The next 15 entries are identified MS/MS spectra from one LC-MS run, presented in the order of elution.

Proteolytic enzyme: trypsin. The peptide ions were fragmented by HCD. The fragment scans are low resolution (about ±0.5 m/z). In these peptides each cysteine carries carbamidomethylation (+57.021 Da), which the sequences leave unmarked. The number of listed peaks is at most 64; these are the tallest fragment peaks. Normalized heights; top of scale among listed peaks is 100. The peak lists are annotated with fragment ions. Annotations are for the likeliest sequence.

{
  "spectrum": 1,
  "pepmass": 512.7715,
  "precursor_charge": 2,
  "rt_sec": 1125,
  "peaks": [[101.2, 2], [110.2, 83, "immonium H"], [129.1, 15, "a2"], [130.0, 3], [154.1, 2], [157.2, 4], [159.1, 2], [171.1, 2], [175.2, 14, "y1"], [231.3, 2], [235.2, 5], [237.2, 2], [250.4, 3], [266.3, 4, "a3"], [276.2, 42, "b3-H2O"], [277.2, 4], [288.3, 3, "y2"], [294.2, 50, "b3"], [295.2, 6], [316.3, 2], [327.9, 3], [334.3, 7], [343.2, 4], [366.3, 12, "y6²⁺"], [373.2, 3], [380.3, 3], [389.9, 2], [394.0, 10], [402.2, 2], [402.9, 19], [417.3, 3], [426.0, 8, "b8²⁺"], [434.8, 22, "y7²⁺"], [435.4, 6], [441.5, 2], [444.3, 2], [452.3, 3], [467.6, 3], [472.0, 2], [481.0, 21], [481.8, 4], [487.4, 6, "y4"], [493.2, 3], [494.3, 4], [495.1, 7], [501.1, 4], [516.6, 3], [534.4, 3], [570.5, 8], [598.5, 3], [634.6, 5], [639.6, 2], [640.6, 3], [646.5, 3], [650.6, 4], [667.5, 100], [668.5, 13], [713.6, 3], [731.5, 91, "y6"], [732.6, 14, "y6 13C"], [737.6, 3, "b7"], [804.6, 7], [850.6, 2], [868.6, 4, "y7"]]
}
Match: GVHPM[Oxidation]QALR, 99%
Molecular formula: C43H73N15O12S
Monoisotopic mass: 1023.5284 Da
Order taken from the database: G1-V2, P4-M5, Q6-A7

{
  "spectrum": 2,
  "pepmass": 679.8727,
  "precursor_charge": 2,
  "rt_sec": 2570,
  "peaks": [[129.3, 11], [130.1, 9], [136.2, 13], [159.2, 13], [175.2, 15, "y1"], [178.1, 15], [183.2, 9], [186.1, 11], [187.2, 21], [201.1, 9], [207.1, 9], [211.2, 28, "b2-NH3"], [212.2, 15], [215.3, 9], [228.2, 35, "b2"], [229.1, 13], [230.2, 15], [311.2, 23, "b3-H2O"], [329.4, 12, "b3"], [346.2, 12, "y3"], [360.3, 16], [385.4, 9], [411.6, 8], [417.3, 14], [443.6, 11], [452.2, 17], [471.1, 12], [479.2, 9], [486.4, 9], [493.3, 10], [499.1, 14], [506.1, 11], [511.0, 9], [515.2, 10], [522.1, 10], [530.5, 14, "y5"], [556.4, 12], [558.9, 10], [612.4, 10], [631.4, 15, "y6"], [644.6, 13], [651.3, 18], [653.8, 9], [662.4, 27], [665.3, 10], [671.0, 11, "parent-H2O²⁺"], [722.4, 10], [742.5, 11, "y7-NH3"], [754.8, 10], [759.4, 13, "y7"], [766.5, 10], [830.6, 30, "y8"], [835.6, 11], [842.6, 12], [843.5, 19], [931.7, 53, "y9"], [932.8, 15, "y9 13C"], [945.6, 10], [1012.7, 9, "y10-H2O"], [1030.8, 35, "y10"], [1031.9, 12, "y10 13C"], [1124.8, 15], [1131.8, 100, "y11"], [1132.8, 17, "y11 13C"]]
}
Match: VQTVTAQTALGNR, 99%
Molecular formula: C56H99N19O20
Monoisotopic mass: 1357.7314 Da
Order taken from the database: V1-Q2, A9-L10, G11-N12

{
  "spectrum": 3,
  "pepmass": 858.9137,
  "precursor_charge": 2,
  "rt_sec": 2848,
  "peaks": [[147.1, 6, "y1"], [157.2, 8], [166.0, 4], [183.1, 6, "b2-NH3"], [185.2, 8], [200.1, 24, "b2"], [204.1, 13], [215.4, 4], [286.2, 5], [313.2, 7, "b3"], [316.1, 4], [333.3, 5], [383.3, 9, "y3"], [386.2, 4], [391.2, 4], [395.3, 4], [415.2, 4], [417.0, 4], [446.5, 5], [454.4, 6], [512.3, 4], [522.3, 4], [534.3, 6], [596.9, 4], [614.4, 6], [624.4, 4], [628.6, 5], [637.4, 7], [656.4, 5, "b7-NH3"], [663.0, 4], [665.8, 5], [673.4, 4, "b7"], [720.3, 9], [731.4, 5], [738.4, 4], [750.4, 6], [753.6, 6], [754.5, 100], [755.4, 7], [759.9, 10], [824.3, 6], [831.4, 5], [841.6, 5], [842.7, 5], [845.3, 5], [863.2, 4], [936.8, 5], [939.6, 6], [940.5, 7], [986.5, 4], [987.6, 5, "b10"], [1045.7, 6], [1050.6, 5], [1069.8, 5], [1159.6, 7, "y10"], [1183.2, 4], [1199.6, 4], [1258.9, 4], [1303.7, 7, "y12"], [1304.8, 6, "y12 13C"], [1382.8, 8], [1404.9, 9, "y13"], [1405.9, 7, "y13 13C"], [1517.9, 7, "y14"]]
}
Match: AQLTGSDQADFEAHVK, 99%
Molecular formula: C73H113N21O27
Monoisotopic mass: 1715.8115 Da
Order taken from the database: A1-Q2, G5-S6, Q8-D10, F11-A13, H14-V15

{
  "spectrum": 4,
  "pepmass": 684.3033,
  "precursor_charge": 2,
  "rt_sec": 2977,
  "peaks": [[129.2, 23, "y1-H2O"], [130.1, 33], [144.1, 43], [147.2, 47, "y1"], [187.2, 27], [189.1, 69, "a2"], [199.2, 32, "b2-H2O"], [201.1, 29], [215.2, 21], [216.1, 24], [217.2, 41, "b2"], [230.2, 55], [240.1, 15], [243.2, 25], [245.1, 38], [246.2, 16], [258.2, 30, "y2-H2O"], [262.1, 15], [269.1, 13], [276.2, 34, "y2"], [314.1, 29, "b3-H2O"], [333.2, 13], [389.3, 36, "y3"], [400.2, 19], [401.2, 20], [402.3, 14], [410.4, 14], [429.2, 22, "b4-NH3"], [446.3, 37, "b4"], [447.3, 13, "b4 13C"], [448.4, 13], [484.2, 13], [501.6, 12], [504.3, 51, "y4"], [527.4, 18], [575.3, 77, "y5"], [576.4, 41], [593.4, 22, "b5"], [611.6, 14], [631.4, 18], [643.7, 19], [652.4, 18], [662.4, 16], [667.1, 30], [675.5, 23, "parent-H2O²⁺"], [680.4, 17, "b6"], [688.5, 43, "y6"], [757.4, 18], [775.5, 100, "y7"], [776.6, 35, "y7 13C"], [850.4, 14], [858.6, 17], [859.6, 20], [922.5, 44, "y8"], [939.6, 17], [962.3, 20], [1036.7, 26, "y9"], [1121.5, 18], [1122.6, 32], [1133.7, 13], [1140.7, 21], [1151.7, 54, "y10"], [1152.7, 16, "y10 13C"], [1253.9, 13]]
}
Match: DTDNM[Oxidation]SLADIEK, 99%
Molecular formula: C54H90N14O25S
Monoisotopic mass: 1366.5922 Da
Order taken from the database: D1-T2

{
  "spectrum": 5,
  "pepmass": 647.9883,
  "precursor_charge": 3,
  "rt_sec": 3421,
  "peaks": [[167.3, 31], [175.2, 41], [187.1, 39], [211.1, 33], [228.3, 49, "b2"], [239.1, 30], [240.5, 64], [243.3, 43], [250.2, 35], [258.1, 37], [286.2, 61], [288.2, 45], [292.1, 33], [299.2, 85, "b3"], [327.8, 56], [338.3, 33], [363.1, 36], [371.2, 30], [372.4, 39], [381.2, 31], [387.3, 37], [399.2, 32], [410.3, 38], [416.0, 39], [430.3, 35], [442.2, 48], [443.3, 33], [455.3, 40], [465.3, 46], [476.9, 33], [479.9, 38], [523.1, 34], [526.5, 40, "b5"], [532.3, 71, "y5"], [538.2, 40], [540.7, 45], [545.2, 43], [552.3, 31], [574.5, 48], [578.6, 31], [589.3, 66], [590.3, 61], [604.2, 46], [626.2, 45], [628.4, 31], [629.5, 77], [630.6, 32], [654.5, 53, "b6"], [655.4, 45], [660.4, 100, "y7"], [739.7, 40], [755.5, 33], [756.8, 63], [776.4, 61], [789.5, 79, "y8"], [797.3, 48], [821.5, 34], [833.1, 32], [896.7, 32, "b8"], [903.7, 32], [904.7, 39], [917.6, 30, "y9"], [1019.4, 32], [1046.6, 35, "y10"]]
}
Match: VQAVQQLEEQEGAAQDAK, 99%
Molecular formula: C80H132N24O32
Monoisotopic mass: 1940.9439 Da
Order taken from the database: V1-Q2, V4-Q5, L7-E8, G12-A13, A14-K18

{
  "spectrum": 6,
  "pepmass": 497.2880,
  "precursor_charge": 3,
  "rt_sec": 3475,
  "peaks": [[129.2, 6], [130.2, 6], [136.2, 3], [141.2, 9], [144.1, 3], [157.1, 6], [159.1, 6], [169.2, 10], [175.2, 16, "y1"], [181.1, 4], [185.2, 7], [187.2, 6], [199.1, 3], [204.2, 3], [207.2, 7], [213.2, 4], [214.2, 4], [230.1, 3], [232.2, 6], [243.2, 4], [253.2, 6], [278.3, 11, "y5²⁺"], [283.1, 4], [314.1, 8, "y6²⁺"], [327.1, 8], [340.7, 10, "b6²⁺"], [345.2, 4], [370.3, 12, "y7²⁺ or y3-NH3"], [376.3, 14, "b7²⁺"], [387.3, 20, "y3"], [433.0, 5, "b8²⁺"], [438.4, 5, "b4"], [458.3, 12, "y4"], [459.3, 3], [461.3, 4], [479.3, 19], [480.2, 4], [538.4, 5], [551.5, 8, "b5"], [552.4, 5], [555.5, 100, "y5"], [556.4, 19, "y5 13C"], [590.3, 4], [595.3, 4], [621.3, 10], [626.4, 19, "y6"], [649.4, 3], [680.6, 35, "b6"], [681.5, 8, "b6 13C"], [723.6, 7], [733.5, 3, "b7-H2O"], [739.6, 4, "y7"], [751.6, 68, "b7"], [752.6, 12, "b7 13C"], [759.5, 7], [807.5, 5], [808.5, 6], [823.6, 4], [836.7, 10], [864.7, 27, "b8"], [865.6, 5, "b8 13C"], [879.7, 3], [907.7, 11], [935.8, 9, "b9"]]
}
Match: IRPALEALAPAPDR, 99%
Molecular formula: C66H112N20O19
Monoisotopic mass: 1488.8413 Da
Order taken from the database: I1-A4, P12-D13

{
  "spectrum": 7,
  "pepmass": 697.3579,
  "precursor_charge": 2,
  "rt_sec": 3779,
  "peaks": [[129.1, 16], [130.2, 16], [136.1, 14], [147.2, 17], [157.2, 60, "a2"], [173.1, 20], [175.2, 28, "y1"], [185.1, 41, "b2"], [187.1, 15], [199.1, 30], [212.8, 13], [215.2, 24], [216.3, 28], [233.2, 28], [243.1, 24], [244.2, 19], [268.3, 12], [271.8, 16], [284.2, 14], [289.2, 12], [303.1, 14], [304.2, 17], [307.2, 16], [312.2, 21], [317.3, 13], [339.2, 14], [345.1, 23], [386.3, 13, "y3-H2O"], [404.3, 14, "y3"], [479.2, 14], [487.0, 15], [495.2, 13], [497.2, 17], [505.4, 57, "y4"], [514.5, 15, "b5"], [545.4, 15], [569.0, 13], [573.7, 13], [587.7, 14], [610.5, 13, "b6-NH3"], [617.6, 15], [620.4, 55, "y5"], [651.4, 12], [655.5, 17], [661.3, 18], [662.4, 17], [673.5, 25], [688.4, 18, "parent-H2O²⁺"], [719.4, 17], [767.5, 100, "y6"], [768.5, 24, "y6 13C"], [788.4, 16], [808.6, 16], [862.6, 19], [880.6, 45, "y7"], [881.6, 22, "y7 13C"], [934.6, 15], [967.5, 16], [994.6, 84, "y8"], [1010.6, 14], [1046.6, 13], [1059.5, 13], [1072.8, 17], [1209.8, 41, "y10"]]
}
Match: ALSQNLFDTTQR, 99%
Molecular formula: C59H96N18O21
Monoisotopic mass: 1392.6997 Da
Order taken from the database: A1-L2, S3-Q4, T10-Q11

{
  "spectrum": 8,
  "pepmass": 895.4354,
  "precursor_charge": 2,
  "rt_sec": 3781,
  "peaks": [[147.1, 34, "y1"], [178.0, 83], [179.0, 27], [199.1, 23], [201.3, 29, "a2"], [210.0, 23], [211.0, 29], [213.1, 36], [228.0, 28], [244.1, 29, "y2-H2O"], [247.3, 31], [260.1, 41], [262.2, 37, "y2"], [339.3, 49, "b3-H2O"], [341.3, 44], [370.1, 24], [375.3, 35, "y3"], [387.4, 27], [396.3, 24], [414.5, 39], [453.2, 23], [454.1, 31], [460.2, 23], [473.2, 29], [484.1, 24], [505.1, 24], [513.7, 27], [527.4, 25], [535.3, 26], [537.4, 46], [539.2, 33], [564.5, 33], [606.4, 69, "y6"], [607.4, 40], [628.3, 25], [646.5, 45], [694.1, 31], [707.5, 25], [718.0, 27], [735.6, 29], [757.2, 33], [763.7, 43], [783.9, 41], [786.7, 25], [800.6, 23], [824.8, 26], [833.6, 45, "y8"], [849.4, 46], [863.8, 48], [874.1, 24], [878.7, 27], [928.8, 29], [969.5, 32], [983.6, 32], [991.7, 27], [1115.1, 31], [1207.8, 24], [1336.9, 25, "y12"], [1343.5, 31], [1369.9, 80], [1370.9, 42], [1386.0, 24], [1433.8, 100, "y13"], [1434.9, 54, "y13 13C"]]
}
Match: EVQPDQM[Oxidation]INISGSLDK, 90%
Molecular formula: C74H124N20O29S
Monoisotopic mass: 1788.8564 Da
Order taken from the database: E1-Q3, D5-I8, N9-I10, S11-S13

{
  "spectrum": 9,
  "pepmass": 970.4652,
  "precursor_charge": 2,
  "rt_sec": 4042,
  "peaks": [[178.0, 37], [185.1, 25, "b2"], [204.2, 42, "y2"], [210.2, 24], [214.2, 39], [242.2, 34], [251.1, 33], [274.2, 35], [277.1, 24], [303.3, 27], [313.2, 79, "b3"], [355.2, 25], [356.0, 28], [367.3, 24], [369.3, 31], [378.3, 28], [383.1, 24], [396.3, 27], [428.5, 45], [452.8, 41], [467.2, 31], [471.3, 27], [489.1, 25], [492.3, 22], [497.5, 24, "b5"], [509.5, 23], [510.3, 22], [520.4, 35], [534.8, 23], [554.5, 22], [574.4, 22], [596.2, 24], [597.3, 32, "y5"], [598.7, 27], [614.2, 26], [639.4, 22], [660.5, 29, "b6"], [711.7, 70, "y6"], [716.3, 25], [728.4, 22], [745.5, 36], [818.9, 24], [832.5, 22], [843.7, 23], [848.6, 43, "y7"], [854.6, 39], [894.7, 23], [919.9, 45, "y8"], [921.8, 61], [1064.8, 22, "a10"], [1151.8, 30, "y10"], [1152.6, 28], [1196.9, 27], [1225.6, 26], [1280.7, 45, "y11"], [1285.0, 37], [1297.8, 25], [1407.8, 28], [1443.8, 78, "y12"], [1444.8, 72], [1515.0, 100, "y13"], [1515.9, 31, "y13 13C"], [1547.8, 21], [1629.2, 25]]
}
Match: ALQLAYEMTAHNTYEGK, 99%
Molecular formula: C85H130N22O28S
Monoisotopic mass: 1938.9146 Da
Order taken from the database: A1-L2, M8-T9, T13-E15, G16-K17

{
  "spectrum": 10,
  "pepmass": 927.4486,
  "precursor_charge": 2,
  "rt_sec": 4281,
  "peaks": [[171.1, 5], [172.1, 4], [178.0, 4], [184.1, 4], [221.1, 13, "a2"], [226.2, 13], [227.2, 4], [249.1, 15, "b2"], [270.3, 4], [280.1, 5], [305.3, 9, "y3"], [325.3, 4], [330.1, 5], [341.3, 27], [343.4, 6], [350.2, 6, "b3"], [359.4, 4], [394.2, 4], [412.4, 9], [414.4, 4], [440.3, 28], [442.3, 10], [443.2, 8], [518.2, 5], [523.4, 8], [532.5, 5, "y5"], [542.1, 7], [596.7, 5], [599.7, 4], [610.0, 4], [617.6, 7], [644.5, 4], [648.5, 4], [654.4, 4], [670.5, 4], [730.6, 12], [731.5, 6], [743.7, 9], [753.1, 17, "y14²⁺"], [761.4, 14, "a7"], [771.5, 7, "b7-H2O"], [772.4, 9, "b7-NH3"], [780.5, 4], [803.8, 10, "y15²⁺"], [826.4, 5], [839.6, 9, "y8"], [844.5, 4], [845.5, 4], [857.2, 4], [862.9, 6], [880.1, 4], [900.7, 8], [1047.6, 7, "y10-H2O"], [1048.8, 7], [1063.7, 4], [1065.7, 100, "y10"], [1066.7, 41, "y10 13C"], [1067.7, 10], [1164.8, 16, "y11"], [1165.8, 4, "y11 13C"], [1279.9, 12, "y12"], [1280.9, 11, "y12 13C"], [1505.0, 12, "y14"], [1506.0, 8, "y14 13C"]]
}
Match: TFTPQDVPEGSYNLTGK, 99%
Molecular formula: C82H124N20O29
Monoisotopic mass: 1852.8843 Da
Order taken from the database: T1-F2, P4-Q5, P8-E9, G10-Y12, N13-L14, T15-K17

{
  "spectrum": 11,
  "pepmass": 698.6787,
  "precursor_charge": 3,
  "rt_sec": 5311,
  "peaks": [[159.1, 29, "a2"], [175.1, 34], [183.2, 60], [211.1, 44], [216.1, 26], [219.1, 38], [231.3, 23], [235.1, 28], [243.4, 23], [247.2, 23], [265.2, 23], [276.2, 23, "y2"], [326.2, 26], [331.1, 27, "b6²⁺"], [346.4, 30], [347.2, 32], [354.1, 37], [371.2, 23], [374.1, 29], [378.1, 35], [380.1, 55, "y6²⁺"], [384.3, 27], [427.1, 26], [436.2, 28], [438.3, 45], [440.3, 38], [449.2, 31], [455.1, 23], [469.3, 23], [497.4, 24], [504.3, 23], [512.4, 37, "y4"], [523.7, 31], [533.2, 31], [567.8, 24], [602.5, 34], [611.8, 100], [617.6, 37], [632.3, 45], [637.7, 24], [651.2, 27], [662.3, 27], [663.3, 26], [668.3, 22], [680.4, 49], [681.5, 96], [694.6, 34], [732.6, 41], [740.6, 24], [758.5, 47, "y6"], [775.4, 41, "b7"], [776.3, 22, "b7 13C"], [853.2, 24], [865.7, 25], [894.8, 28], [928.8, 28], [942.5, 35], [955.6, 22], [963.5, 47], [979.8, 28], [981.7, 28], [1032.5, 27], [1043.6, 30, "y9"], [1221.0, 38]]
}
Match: DATFKPDYLDGLVM[Oxidation]HVEK, 99%
Molecular formula: C94H144N22O30S
Monoisotopic mass: 2093.0139 Da
Order taken from the database: D1-P6, Y8-L9, D10-L12, V13-M14, H15-V16, E17-K18

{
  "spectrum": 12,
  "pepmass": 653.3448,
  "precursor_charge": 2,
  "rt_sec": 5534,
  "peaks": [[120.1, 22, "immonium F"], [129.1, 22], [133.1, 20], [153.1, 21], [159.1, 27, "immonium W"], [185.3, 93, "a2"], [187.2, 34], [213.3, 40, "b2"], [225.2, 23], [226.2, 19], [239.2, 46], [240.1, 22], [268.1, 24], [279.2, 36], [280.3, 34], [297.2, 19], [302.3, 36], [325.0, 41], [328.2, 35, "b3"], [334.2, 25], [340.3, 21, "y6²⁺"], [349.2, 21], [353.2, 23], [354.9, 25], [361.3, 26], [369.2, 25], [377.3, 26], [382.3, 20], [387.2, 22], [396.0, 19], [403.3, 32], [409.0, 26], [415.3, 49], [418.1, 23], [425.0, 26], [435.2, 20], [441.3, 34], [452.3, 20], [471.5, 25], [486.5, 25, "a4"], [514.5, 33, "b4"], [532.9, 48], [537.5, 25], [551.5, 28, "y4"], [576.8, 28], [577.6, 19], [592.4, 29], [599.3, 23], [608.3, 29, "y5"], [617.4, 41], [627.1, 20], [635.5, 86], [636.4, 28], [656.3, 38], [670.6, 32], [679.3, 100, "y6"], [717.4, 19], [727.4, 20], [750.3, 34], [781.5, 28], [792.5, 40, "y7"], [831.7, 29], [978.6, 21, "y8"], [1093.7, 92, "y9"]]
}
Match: IVDWLAGEFQK, 99%
Molecular formula: C62H92N14O17
Monoisotopic mass: 1304.6765 Da
Order taken from the database: I1-V2, E8-K11

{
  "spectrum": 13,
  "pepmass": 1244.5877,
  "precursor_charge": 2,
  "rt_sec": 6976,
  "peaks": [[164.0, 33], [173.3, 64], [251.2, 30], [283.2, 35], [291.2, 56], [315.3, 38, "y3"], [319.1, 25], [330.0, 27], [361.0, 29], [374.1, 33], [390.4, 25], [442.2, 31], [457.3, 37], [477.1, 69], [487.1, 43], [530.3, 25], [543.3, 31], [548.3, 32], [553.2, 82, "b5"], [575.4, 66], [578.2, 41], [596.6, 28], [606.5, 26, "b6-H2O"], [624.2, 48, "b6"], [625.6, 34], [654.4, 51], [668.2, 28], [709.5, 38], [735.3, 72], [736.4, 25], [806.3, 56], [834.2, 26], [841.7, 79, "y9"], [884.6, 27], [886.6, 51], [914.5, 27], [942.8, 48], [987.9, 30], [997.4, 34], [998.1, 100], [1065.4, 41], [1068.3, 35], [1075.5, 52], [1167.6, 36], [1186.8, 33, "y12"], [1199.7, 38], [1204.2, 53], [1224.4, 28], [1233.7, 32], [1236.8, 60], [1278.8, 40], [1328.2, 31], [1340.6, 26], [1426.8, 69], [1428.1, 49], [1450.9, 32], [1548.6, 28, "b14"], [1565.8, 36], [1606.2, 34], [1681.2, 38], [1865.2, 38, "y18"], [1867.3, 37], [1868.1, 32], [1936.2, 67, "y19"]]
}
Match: YGFNAATGEYVEDMVAAGIVDPAK, 90%
Molecular formula: C111H166N26O37S
Monoisotopic mass: 2487.1628 Da
Order taken from the database: Y1-A5, T7-E12, D13-M14, A16-D21, P22-K24

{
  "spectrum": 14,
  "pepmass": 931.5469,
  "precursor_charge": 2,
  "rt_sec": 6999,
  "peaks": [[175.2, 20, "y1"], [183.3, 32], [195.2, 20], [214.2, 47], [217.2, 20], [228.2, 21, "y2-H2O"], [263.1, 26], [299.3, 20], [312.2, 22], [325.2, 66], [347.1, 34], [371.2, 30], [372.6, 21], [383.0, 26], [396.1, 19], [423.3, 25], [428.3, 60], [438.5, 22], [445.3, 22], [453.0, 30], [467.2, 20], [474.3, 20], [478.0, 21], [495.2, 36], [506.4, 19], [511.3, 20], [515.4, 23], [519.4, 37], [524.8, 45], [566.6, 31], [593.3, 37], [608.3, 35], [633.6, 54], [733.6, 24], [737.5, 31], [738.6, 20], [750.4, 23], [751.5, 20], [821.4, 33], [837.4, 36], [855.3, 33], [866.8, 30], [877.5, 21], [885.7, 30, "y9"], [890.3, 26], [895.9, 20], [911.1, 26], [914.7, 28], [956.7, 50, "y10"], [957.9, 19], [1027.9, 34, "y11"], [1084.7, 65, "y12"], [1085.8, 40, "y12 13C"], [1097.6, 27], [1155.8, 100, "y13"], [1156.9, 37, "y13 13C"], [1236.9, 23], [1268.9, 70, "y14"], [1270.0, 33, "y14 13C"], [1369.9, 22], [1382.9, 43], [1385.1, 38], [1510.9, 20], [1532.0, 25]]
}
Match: GVPVQILAGAAEAGAVLVAR, 90%
Molecular formula: C83H144N24O24
Monoisotopic mass: 1861.0785 Da
Order taken from the database: G1-I6, E12-A19

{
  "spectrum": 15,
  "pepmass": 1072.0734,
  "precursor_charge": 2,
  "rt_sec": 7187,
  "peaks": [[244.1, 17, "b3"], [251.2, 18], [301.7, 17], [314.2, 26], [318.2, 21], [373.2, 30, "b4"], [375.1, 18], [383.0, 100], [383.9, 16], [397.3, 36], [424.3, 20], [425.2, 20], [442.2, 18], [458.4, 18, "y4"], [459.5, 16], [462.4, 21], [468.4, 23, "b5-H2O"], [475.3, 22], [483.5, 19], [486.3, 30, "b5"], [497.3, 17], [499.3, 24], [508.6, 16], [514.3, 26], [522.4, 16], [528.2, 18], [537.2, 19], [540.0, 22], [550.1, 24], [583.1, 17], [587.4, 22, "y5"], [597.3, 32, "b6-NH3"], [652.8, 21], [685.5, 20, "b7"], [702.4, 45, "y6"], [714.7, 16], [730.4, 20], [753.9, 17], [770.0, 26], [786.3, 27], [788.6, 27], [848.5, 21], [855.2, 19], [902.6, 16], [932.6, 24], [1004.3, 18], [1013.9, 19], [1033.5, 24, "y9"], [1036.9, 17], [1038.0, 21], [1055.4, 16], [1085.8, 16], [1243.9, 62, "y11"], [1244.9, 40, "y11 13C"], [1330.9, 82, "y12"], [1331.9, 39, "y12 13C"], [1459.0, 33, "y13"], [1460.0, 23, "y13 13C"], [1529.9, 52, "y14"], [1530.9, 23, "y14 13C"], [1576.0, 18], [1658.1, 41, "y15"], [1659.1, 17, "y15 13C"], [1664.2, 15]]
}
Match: TAAELQAQSPLALFDELGLR, 99%
Molecular formula: C95H155N25O31
Monoisotopic mass: 2142.1321 Da
Order taken from the database: T1-A3, P10-L11, A12-F14, L17-R20